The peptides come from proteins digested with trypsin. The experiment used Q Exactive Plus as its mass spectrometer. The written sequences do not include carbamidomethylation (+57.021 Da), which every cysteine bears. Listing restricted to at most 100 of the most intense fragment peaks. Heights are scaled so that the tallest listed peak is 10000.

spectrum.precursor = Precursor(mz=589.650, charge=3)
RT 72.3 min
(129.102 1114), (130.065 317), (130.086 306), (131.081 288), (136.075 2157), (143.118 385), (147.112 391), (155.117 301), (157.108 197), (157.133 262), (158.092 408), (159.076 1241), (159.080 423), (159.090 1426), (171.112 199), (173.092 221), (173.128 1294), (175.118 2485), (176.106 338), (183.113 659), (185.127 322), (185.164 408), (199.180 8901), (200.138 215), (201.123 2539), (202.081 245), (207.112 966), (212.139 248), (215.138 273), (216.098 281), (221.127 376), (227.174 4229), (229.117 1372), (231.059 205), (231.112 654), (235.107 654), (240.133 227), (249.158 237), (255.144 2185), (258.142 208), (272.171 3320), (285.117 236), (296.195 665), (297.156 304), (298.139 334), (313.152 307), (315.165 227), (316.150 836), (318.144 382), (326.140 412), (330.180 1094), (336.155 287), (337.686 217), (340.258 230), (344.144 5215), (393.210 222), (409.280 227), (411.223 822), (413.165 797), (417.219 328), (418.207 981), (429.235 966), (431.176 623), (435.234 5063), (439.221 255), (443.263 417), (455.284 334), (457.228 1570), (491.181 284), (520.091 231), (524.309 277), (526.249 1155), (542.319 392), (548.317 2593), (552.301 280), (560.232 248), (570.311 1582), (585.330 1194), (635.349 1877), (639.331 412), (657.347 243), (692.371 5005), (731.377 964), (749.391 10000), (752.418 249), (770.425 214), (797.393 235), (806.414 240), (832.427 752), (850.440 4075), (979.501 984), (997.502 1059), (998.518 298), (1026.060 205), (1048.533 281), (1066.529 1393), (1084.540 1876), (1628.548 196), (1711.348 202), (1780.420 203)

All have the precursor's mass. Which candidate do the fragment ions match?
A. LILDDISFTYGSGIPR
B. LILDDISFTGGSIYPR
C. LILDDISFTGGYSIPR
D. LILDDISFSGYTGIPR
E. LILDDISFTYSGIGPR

LILDDISFTGGSIYPR (B). Matched b and y ions by option: 11 for A, 15 for B, 13 for C, 10 for D and 11 for E.

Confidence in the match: 0.99
What each peak is: 131.08 is int TG-CO, 136.08 is Imm-Y, 157.11 is y1-H2O, 158.09 is y1-NH3, 159.08 is int TG, 173.13 is int IS-CO, 175.12 is y1, 183.11 is int IS-H2O, 199.18 is a2, 201.12 is int IS, 202.08 is int GGS, 207.11 is int SF-CO, 216.10 is int TGG, 227.17 is b2, 229.12 is int LD, 231.06 is int DD, 235.11 is int SF, 240.13 is int GSI-H2O, 255.14 is y2-NH3, 258.14 is int GSI, 272.17 is y2, 298.14 is int DIS-H2O, 315.17 is int GGSI, 316.15 is int DIS, 318.14 is int SFT-H2O, 336.16 is int SFT, 337.69 is y6-H2O++, 340.26 is b3, 344.14 is int LDD, 417.22 is y3-H2O, 418.21 is y3-NH3, 431.18 is int DDIS, 435.23 is y3, 455.28 is b4, 457.23 is int ILDD, 542.32 is a5, 548.32 is y4, 552.30 is b5-H2O, 570.31 is b5, 635.35 is y5, 692.37 is y6, 731.38 is y7-H2O, 749.39 is y7, 752.42 is b7-H2O, 770.43 is b7, 832.43 is y8-H2O, 850.44 is y8, 979.50 is y9-H2O, 997.50 is y9, 1066.53 is y10-H2O, 1084.54 is y10